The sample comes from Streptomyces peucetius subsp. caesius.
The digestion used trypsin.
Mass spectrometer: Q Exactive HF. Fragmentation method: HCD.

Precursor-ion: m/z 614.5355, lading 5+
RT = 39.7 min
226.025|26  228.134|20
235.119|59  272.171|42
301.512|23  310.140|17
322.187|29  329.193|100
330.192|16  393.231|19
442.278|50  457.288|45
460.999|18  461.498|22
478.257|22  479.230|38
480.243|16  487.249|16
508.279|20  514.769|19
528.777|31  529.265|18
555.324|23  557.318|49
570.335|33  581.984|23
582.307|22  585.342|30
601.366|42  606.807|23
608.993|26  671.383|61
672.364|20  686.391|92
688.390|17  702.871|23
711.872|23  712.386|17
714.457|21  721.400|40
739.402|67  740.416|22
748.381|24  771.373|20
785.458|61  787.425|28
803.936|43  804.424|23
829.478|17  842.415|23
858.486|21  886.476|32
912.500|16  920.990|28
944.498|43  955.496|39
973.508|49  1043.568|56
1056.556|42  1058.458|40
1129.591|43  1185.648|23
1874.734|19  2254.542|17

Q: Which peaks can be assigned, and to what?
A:
- int. HAL, 322.19
- y(3), 329.19
- y(7)(2+), 393.23
- y(4), 457.29
- b(9)-H2O(2+), 478.26
- b(5), 555.32
- y(16)(3+), 581.98
- y(5), 585.34
- y(6), 686.39
- y(13)-H2O(2+), 702.87
- y(13)(2+), 711.87
- b(7)-H2O, 721.40
- b(7), 739.40
- y(7), 785.46
- y(15)(2+), 803.94
- a(8), 858.49
- b(8), 886.48
- y(17)(2+), 920.99
- b(9)-H2O, 955.50
- b(9), 973.51
- b(11), 1129.59

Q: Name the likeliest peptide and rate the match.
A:
* AVLRDPSFSVGVPHALHTQDGVVTQKPGR 0.99
Probable second peptide in the scan: TFHTGGVAGDDITQGLPR (3+), giving y(2) 272.17, y(4) 442.28, y(5) 570.34, y(6) 671.38, b(8) 771.37, b(11) 1058.46